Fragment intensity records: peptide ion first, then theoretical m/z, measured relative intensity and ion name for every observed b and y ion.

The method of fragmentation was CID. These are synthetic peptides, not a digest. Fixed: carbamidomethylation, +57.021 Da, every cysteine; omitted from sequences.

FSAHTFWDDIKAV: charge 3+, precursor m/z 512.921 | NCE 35
```text
159.113; 4 (y3++)
189.123; 6 (y2+)
222.106; 1 (b4++)
235.108; 11 (b2+)
272.629; 2 (b5++)
273.168; 3 (y5++)
306.145; 1 (b3+)
317.218; 17 (y3+)
330.682; 12 (y6++)
346.164; 10 (b6++)
423.721; 39 (y7++)
430.302; 58 (y4+)
439.203; 86 (b7++)
443.204; 7 (b4+)
496.717; 72 (b8++)
497.256; 60 (y8++)
544.251; 8 (b5+)
545.329; 76 (y5+)
547.779; 4 (y9++)
554.230; 30 (b9++)
610.772; 6 (b10++)
616.309; 4 (y10++)
651.828; 35 (y11++)
660.356; 100 (y6+)
674.820; 15 (b11++)
691.320; 39 (b6+)
695.344; 68 (y12++)
710.338; 46 (b12++)
846.436; 29 (y7+)
877.399; 13 (b7+)
992.426; 2 (b8+)
993.504; 2 (y8+)
1094.552; 1 (y9+)
1107.453; 2 (b9+)
1220.537; 9 (b10+)
1231.611; 1 (y10+)
```

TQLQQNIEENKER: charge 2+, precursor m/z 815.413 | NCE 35
```text
230.114; 3 (b2+)
304.162; 6 (y2+)
343.198; 9 (b3+)
432.257; 7 (y3+)
459.238; 1 (y7++)
471.256; 7 (b4+)
516.259; 2 (y8++)
546.299; 30 (y4+)
580.289; 6 (y9++)
599.315; 7 (b5+)
644.318; 15 (y10++)
675.342; 36 (y5+)
700.860; 100 (y11++)
713.358; 6 (b6+)
728.357; 3 (b12++)
764.889; 11 (y12++)
804.385; 53 (y6+)
826.442; 4 (b7+)
917.469; 22 (y7+)
955.484; 3 (b8+)
1031.512; 55 (y8+)
1084.527; 7 (b9+)
1159.570; 46 (y9+)
1198.570; 1 (b10+)
1287.629; 29 (y10+)
1326.665; 2 (b11+)
1400.713; 23 (y11+)
1455.707; 12 (b12+)
```

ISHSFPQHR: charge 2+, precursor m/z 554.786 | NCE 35
```text
175.119; 5 (y1+)
201.123; 2 (b2+)
213.111; 1 (b4++)
269.148; 1 (y4++)
312.178; 4 (y2+)
335.171; 1 (b6++)
338.182; 10 (b3+)
386.198; 2 (y6++)
399.201; 2 (b7++)
425.214; 10 (b4+)
440.236; 11 (y3+)
454.728; 85 (y7++)
498.244; 33 (y8++)
537.289; 100 (y4+)
572.283; 14 (b5+)
669.336; 2 (b6+)
684.358; 20 (y5+)
771.390; 27 (y6+)
797.394; 2 (b7+)
908.449; 2 (y7+)
934.453; 8 (b8+)
995.481; 1 (y8+)
```

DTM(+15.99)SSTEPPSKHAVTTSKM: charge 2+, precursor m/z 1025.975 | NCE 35
```text
364.117; 1 (b3+)
365.185; 2 (y3+)
451.149; 2 (b4+)
466.233; 3 (y4+)
538.181; 1 (b5+)
545.290; 1 (y10++)
567.281; 10 (y5+)
589.256; 1 (b11++)
639.229; 1 (b6+)
642.342; 4 (y12++)
657.785; 1 (b12++)
666.349; 4 (y6+)
693.304; 1 (b13++)
706.864; 1 (y13++)
737.386; 6 (y7+)
742.838; 2 (b14++)
757.388; 2 (y14++)
768.272; 6 (b7+)
793.362; 2 (b15++)
800.904; 3 (y15++)
843.886; 3 (b16++)
844.420; 5 (y16++)
865.324; 1 (b8+)
874.445; 11 (y8+)
887.402; 5 (b17++)
917.937; 3 (y17++)
951.449; 37 (b18++)
968.461; 31 (y18++)
1002.540; 5 (y9+)
1049.409; 1 (b10+)
1089.572; 3 (y10+)
1177.504; 1 (b11+)
1186.625; 5 (y11+)
1283.678; 100 (y12+)
1314.563; 1 (b12+)
1385.600; 4 (b13+)
1412.720; 5 (y13+)
1484.669; 13 (b14+)
1513.768; 4 (y14+)
1585.716; 3 (b15+)
1600.800; 2 (y15+)
1686.764; 2 (b16+)
1687.832; 1 (y16+)
1773.796; 1 (b17+)
1834.867; 1 (y17+)
```

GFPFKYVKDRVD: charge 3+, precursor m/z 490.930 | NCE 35
```text
195.111; 1 (y3++)
205.097; 4 (b2+)
233.113; 1 (y2+)
252.624; 1 (y4++)
302.150; 1 (b3+)
316.672; 1 (y5++)
366.206; 1 (y6++)
370.692; 1 (b6++)
389.214; 1 (y3+)
420.226; 1 (b7++)
447.738; 1 (y7++)
449.218; 1 (b4+)
504.241; 1 (y4+)
511.785; 2 (y8++)
541.787; 1 (b9++)
577.313; 1 (b5+)
585.319; 3 (y9++)
619.838; 1 (b10++)
632.336; 1 (y5+)
633.846; 100 (y10++)
731.405; 1 (y6+)
740.377; 1 (b6+)
839.445; 1 (b7+)
894.468; 1 (y7+)
1022.563; 1 (y8+)
1169.631; 1 (y9+)
```

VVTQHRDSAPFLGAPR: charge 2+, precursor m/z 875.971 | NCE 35
```text
272.172; 4 (y2+)
300.192; 2 (b3+)
343.209; 3 (y3+)
400.230; 10 (y4+)
428.250; 2 (b4+)
458.256; 3 (y9++)
462.238; 2 (b8++)
497.757; 5 (b9++)
513.314; 8 (y5+)
546.283; 3 (b10++)
565.309; 7 (b5+)
619.817; 8 (b11++)
660.383; 4 (y6+)
662.349; 16 (y12++)
676.359; 6 (b12++)
704.870; 17 (b13++)
721.410; 13 (b6+)
726.379; 11 (y13++)
740.389; 23 (b14++)
757.436; 31 (y7+)
776.903; 7 (y14++)
828.473; 20 (y8+)
836.437; 93 (b7+)
915.505; 100 (y9+)
923.469; 7 (b8+)
994.506; 20 (b9+)
1030.532; 39 (y10+)
1091.559; 1 (b10+)
1186.633; 4 (y11+)
1238.628; 5 (b11+)
1323.692; 3 (y12+)
1351.712; 9 (b12+)
1408.733; 5 (b13+)
1451.750; 4 (y13+)
1479.770; 23 (b14+)
1552.798; 1 (y14+)
1576.823; 3 (b15+)
```

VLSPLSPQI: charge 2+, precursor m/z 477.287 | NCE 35
```text
213.160; 12 (b2+)
260.160; 10 (y2+)
300.192; 50 (b3+)
357.213; 100 (y3+)
397.245; 6 (b4+)
444.245; 39 (y4+)
510.329; 36 (b5+)
557.329; 1 (y5+)
597.361; 99 (b6+)
654.382; 84 (y6+)
694.413; 5 (b7+)
741.414; 9 (y7+)
822.472; 24 (b8+)
```

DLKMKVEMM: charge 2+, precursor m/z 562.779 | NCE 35
```text
229.118; 8 (b2+)
281.099; 12 (y2+)
308.678; 1 (b5++)
319.156; 1 (y5++)
357.213; 4 (b3+)
358.212; 1 (b6++)
410.141; 2 (y3+)
422.733; 1 (b7++)
448.724; 54 (y7++)
488.254; 40 (b4+)
505.266; 100 (y8++)
509.210; 3 (y4+)
616.349; 7 (b5+)
637.305; 12 (y5+)
715.417; 6 (b6+)
768.345; 48 (y6+)
844.460; 15 (b7+)
896.440; 14 (y7+)
975.500; 10 (b8+)
1009.524; 1 (y8+)
```

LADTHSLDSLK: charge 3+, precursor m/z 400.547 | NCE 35
```text
130.602; 4 (y2++)
147.113; 7 (y1+)
174.118; 1 (y3++)
185.128; 100 (b2+)
231.632; 1 (y4++)
260.197; 2 (y2+)
288.174; 2 (y5++)
300.155; 26 (b3+)
347.229; 34 (y3+)
369.693; 2 (b7++)
400.219; 2 (y7++)
401.203; 2 (b4+)
427.206; 12 (b8++)
450.743; 3 (y8++)
462.256; 15 (y4+)
470.722; 2 (b9++)
538.262; 3 (b5+)
575.340; 11 (y5+)
625.294; 2 (b6+)
662.372; 35 (y6+)
738.378; 1 (b7+)
799.431; 3 (y7+)
853.405; 1 (b8+)
900.479; 1 (y8+)
940.437; 4 (b9+)
```

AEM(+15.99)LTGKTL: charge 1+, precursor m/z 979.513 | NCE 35
```text
348.122; 9 (b3+)
361.245; 7 (y3+)
418.266; 10 (y4+)
461.206; 10 (b4+)
519.314; 15 (y5+)
562.254; 32 (b5+)
619.276; 25 (b6+)
632.398; 12 (y6+)
747.371; 32 (b7+)
779.433; 21 (y7+)
848.418; 100 (b8+)
908.476; 1 (y8+)
```

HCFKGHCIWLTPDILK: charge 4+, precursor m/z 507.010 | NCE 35
```text
147.113; 2 (y1+)
187.144; 2 (y3++)
210.765; 1 (b5+++)
223.086; 1 (b3++)
256.452; 1 (b6+++)
260.197; 2 (y2+)
287.134; 1 (b4++)
293.184; 35 (y5++)
298.097; 3 (b2+)
309.795; 3 (b7+++)
343.708; 14 (y6++)
347.490; 13 (b8+++)
373.281; 5 (y3+)
384.174; 7 (b6++)
400.250; 28 (y7++)
409.516; 74 (b9+++)
445.165; 1 (b3+)
447.211; 54 (b10+++)
464.189; 10 (b7++)
465.920; 23 (y11+++)
480.894; 75 (b11+++)
484.927; 11 (y12+++)
488.308; 66 (y4+)
493.289; 23 (y8++)
513.245; 1 (b12+++)
520.731; 25 (b8++)
527.625; 1 (y13+++)
549.832; 3 (y9++)
551.587; 1 (b13+++)
573.260; 2 (b4+)
576.648; 1 (y14+++)
585.361; 100 (y5+)
589.282; 4 (b14+++)
613.771; 40 (b9++)
626.976; 4 (b15+++)
630.282; 21 (b5+)
670.313; 54 (b10++)
686.408; 43 (y6+)
698.376; 1 (y11++)
720.837; 40 (b11++)
767.341; 2 (b6+)
769.363; 2 (b12++)
799.492; 17 (y7+)
826.877; 1 (b13++)
864.469; 1 (y14++)
883.419; 1 (b14++)
927.371; 1 (b7+)
985.572; 5 (y8+)
1258.686; 1 (y10+)
```

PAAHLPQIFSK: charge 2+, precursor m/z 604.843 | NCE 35
```text
234.145; 6 (y2+)
240.134; 4 (b3+)
294.169; 2 (b6++)
311.682; 1 (y5++)
358.198; 2 (b7++)
360.208; 1 (y6++)
377.193; 15 (b4+)
381.213; 12 (y3+)
414.740; 3 (b8++)
485.279; 16 (y8++)
488.274; 2 (b9++)
490.277; 54 (b5+)
494.297; 5 (y4+)
520.798; 29 (y9++)
531.790; 2 (b10++)
556.317; 13 (y10++)
587.330; 15 (b6+)
622.356; 2 (y5+)
715.389; 7 (b7+)
719.409; 100 (y6+)
828.473; 12 (b8+)
832.493; 38 (y7+)
969.552; 18 (y8+)
975.541; 15 (b9+)
1040.589; 6 (y9+)
1062.573; 5 (b10+)
1111.626; 1 (y10+)
```

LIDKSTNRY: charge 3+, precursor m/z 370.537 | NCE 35
```text
182.081; 1 (y1+)
227.175; 11 (b2+)
235.652; 1 (b4++)
277.140; 1 (y4++)
279.168; 1 (b5++)
320.656; 1 (y5++)
329.692; 1 (b6++)
338.182; 1 (y2+)
342.202; 1 (b3+)
384.704; 4 (y6++)
386.714; 1 (b7++)
442.217; 100 (y7++)
452.225; 1 (y3+)
464.764; 3 (b8++)
470.297; 1 (b4+)
498.759; 53 (y8++)
553.273; 1 (y4+)
557.329; 1 (b5+)
640.305; 3 (y5+)
658.377; 1 (b6+)
768.400; 1 (y6+)
772.420; 1 (b7+)
```

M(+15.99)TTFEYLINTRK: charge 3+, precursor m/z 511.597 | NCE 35
```text
147.113; 1 (y1+)
152.111; 1 (y2++)
202.634; 1 (y3++)
249.090; 21 (b2+)
259.656; 11 (y4++)
303.214; 2 (y2+)
316.198; 16 (y5++)
350.138; 2 (b3+)
372.740; 17 (y6++)
404.262; 6 (y3+)
454.272; 48 (y7++)
518.305; 34 (y4+)
518.793; 34 (y8++)
592.327; 83 (y9++)
626.249; 4 (b5+)
631.389; 18 (y5+)
642.851; 100 (y10++)
693.375; 51 (y11++)
693.840; 51 (b11++)
744.473; 7 (y6+)
789.312; 3 (b6+)
902.396; 3 (b7+)
907.536; 1 (y7+)
1015.480; 1 (b8+)
```